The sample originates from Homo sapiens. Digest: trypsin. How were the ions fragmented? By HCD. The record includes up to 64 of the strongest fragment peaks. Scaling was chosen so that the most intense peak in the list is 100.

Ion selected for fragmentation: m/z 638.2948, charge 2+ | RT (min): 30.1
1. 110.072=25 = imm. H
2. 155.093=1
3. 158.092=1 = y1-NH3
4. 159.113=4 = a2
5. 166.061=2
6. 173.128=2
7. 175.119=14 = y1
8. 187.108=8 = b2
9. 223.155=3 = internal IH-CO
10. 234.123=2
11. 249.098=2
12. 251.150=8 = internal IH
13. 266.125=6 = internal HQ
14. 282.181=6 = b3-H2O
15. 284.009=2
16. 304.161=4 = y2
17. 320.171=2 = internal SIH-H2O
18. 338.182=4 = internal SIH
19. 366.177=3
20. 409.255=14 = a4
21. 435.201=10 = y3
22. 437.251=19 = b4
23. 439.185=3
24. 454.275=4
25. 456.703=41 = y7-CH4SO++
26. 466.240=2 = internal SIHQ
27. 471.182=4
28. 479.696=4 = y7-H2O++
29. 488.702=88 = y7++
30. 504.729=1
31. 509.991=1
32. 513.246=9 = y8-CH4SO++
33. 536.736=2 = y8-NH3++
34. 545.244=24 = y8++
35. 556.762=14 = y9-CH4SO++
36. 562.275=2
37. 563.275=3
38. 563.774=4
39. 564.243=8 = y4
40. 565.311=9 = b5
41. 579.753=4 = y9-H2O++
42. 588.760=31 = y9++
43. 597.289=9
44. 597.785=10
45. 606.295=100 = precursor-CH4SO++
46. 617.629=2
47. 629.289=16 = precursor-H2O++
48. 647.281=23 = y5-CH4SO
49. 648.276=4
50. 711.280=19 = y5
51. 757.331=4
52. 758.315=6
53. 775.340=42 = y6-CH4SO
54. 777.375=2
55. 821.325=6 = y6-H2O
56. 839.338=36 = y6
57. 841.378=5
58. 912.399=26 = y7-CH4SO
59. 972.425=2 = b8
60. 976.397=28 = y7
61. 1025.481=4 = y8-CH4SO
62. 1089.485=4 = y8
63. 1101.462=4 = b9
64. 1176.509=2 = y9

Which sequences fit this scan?
VSIHQM[Oxidation]EMER
Assignment confidence: very strong

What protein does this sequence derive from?
DNA replication complex GINS protein SLD5 (GINS4, Q9BRT9), residues 75 to 84.

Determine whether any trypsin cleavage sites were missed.
No site was missed.